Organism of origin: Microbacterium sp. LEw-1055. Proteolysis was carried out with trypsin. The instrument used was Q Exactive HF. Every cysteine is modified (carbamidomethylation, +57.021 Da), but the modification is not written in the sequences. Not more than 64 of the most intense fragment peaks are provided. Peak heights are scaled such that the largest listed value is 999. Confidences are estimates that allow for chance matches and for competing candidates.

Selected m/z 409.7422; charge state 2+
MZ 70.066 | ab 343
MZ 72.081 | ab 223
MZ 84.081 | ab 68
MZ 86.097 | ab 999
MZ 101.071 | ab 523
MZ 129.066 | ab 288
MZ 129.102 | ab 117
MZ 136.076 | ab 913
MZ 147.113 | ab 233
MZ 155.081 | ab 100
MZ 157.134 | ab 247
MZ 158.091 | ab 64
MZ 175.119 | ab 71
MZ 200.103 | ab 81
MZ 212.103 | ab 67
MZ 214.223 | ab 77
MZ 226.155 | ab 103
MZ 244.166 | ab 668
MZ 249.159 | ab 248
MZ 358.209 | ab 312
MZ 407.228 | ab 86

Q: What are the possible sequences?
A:
1. GAAIVYPK (98%)

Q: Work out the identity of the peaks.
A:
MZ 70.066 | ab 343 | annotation immonium P
MZ 72.081 | ab 223 | annotation immonium V
MZ 84.081 | ab 68 | annotation immonium K-NH3
MZ 86.097 | ab 999 | annotation immonium L/I
MZ 101.071 | ab 523 | annotation a2
MZ 129.066 | ab 288 | annotation b2
MZ 129.102 | ab 117 | annotation y1-H2O
MZ 136.076 | ab 913 | annotation immonium Y
MZ 147.113 | ab 233 | annotation y1
MZ 155.081 | ab 100 | annotation unassigned
MZ 157.134 | ab 247 | annotation unassigned
MZ 158.091 | ab 64 | annotation unassigned
MZ 175.119 | ab 71 | annotation unassigned
MZ 200.103 | ab 81 | annotation b3
MZ 212.103 | ab 67 | annotation unassigned
MZ 214.223 | ab 77 | annotation unassigned
MZ 226.155 | ab 103 | annotation y2-H2O
MZ 244.166 | ab 668 | annotation y2
MZ 249.159 | ab 248 | annotation unassigned
MZ 358.209 | ab 312 | annotation unassigned
MZ 407.228 | ab 86 | annotation y3

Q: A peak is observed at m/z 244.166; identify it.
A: Assignment for m/z 244.166: y2, i.e. the last 2 residues (PK), charge 1+.

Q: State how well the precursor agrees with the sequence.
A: The m/z calculates to 409.7422, so the error is +0.1 ppm.

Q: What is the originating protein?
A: SAM-dependent methyltransferase (NS220_00615, A0A147F1S0, Microbacterium testaceum), residues 83 to 90; number of other genes with the same peptide: 5.